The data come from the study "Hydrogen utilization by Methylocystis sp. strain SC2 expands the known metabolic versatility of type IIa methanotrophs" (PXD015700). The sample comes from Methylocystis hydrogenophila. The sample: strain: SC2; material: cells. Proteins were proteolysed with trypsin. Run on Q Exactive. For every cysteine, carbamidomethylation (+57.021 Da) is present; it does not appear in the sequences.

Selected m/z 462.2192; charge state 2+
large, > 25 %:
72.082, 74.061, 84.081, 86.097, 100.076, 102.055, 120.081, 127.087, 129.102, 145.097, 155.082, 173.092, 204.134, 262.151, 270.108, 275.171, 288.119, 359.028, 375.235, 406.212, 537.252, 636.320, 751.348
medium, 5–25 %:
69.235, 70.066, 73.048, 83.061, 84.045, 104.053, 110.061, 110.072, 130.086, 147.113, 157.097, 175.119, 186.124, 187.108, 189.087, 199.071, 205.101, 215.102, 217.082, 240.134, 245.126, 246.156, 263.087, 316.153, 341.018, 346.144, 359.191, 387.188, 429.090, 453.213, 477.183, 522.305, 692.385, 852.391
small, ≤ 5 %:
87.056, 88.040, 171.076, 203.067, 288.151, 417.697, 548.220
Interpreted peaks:
Imm-V: 72.082
Imm-T: 74.061
Imm-K-NH3: 84.081
Imm-D: 88.040
Imm-M: 104.053
y1-H2O: 129.102
y1-NH3: 130.086
a2: 145.097
y1: 147.113
b2-H2O: 155.082
b2: 173.092
y2-H2O: 186.124
y2-NH3: 187.108
internal TD-CO: 189.087
internal TD-H2O: 199.071
y2: 204.134
internal DV: 215.102
internal TD: 217.082
internal MM: 263.087
b3-H2O: 270.108
y3: 275.171
b3: 288.119
internal TDV: 316.153
internal DVM: 346.144
a4: 359.191
b4: 387.188
y4: 406.212
y8-H2O^2+: 417.697
precursor-H2O^2+: 453.213
internal DVMM: 477.183
y5: 537.252
y6: 636.320
y7: 751.348
y8: 852.391
Top candidate: ATDVMMAGK (confidence 99%)
Modified residues: none
Formula: C37H66N10O13S2
Mass error: -1.5 ppm
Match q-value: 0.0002
Measured neutral mass: 922.424 Da